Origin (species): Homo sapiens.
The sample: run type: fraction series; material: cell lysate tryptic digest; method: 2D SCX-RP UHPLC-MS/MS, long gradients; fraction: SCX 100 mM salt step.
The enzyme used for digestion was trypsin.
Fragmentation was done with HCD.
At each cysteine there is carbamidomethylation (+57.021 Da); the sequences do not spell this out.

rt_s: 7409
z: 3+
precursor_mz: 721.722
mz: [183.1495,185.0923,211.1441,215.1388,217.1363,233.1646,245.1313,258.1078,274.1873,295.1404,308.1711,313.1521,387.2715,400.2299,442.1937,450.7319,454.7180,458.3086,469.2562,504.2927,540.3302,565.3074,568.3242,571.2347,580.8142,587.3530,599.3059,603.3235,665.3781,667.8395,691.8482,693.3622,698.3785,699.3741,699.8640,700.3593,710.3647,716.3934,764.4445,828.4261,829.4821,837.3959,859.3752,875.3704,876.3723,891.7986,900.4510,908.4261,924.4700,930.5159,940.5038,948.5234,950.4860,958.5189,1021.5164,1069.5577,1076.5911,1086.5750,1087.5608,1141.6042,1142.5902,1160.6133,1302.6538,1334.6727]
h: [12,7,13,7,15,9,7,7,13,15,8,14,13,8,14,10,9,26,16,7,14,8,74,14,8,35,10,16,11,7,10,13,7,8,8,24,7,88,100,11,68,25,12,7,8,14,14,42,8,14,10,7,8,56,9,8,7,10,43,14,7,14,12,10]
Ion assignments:
185.0923 PS internal
233.1646 a2
258.1078 QQ(deam) internal
274.1873 y2
295.1404 PSQ-18 internal
308.1711 AHV internal
313.1521 PSQ internal
387.2715 y3
442.1937 PSQQ(deam) internal
458.3086 y4
469.2562 b4
540.3302 a5
568.3242 b5
571.2347 PSQQ(deam)E internal
587.3530 y5
599.3059 y10-18(2+)
603.3235 b11(2+)
665.3781 b6
667.8395 b12(2+)
691.8482 y12-17(2+)
698.3785 y6-18
699.3741 y6-17
700.3593 y12(2+)
716.3934 y6
764.4445 b7
829.4821 y7
930.5159 b9-18
940.5038 y8-18
948.5234 b9
958.5189 y8
1069.5577 y9-18
1076.5911 b10
1087.5608 y9
1302.6538 y11
1334.6727 b12
Possible identities: {"FIAHVPVPSQQ(deam)EIEEALVR": "good, 95%"}
Mods: deamidation on Q11 | Bonds covered: 14 of 18